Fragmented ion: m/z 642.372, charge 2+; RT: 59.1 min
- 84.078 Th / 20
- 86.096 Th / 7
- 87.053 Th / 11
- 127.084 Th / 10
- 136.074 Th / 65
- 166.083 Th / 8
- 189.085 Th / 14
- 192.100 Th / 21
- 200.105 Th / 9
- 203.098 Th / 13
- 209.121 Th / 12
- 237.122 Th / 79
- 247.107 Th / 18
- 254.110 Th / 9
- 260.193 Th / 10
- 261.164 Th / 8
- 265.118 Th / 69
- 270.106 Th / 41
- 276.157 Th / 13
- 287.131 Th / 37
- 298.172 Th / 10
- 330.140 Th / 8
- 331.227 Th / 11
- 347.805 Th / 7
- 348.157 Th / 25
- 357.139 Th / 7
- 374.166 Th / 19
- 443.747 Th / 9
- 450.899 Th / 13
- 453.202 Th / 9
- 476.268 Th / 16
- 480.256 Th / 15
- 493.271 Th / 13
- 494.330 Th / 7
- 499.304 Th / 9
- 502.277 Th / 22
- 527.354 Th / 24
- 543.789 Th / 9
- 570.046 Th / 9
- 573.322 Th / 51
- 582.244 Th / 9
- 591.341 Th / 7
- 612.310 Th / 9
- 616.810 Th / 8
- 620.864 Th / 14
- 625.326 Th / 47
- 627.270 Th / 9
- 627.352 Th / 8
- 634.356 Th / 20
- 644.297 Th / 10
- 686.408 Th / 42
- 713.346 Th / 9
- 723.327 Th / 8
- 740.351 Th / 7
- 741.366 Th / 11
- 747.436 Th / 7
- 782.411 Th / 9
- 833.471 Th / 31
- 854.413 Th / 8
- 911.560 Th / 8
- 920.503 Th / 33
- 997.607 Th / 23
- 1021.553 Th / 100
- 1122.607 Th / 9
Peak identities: [(260.193, "y2"), (527.354, "y5"), (997.607, "y10"), (499.304, "y10^2"), (287.131, "b2"), (374.166, "b3"), (644.297, "b6"), (270.106, "b2-NH3"), (357.139, "b3-NH3"), (627.270, "b6-NH3"), (740.351, "b7-NH3"), (86.096, "L/I immonium")]
Shortlist: {"DK[+43.0058]SGNVLPVALK": "35%"}
Precursor neutral mass: 1282.729 Da

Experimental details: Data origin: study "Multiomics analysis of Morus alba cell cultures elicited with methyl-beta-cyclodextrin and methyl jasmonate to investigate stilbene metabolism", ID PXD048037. organism=Morus alba. Sample conditions: material: suspension culture cells; extract: total protein, phenol extraction, tryptic digest. Peptides were produced with trypsin as the protease. Acquisition: CID on 6550 iFunnel Q-TOF LC/MS.